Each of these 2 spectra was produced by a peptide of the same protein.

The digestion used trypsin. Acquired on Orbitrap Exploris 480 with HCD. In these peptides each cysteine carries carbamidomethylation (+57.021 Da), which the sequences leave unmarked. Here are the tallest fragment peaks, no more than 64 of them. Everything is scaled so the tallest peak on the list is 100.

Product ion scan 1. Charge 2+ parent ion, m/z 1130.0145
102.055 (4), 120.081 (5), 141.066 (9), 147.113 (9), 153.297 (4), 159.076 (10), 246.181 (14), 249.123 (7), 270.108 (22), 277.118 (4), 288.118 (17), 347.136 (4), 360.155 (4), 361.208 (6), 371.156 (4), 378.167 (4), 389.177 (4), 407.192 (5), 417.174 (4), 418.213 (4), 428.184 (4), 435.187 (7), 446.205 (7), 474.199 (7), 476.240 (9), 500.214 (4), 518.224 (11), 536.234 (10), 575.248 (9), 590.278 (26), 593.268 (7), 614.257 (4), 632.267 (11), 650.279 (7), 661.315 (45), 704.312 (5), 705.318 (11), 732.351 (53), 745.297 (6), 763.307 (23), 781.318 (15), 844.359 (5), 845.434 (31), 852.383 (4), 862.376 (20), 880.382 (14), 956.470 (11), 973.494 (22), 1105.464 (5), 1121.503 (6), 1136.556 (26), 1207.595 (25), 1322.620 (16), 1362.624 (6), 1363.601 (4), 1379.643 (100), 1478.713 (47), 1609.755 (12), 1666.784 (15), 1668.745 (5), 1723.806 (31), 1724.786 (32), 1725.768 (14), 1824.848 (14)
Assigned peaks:
ion	m/z
y1 +K	147.113
y2 +V	246.181
y3 +D	361.208
y4 +D	476.240
y5 +N	590.278
y6 +A	661.315
y7 +A	732.351
y8 +L	845.434
y9 +Q	973.494
y10 +Y	1136.556
y11 +A	1207.595
y12 +D	1322.620
y13 +G	1379.643
y14 +V	1478.713
y15 +M	1609.755
y16 +G	1666.784
y17 +G	1723.806
y18 +T	1824.848
b2 +GT	159.076
b3 +E	288.118
b4 +F	435.187
b5 +T	536.234
b7 +GG	650.279
b8 +M	781.318
b9 +V	880.382
y9-NH3	956.470
y13-NH3	1362.624
b2-H2O	141.066
b3-H2O	270.108
b4-H2O	417.174
b5-H2O	518.224
b6-H2O	575.248
b7-H2O	632.267
b8-H2O	763.307
b9-H2O	862.376
b12-H2O	1105.464
a4	407.192
precursor-NH3++	1121.503
int(FT)	249.123
int(EF)	277.118
int(TGGM)	347.136
int(TEF-H2O)	360.155
int(TEF)	378.167
Imm-E	102.055
Imm-F	120.081
Proposed peptides: {"GTEFTGGMVGDAYQLAANDDVK": "confident"}

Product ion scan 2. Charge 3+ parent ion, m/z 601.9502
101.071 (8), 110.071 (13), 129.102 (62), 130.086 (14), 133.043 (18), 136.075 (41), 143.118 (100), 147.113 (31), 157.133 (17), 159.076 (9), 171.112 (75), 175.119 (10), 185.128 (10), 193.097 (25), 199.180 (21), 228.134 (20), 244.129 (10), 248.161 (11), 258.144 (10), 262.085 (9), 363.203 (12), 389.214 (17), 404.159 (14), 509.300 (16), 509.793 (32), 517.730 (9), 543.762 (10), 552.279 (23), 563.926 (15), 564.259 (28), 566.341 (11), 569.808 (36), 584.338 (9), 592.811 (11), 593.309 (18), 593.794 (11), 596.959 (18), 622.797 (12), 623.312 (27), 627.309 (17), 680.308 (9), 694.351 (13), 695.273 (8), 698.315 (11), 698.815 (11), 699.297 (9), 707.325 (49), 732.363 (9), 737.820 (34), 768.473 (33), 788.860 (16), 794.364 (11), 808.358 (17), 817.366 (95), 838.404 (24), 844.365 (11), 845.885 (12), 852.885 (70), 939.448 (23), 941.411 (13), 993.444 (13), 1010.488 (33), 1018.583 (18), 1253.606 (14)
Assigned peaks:
ion	m/z
y1 +K	147.113
y3 +NQ	389.214
y4 +Y	552.279
y5 +A	623.312
y6 +A	694.351
y8 +GS	838.404
y9 +T	939.448
y10 +A	1010.488
y12 +DK	1253.606
y12++	627.309
y13++ +C	707.325
y14++ +Y	788.860
y15++ +G	817.366
y16++ +A	852.885
b2 +VA	171.112
b3 +G	228.134
y1-H2O	129.102
y1-NH3	130.086
y2-NH3	258.144
y13-H2O++	698.315
y13-NH3++	698.815
y15-H2O++	808.358
y16-NH3++	844.365
a2	143.118
int(TG)	159.076
int(DK)	244.129
int(CDK)	404.159
Imm-Q	101.071
Imm-C(cam)	133.043
Imm-Y	136.075
Proposed peptides: {"VAGYCDKATGSAAYNQK": "confident"}

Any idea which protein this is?
OmpA family protein (DWX27_06550, A0A3E4I2T6, Bacteroides intestinalis).

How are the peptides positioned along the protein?
GTEFTGGMVGDAYQLAANDDVK (147-168), VAGYCDKATGSAAYNQK (322-338).

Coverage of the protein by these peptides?
That is 39 of 385 residues, so 10%.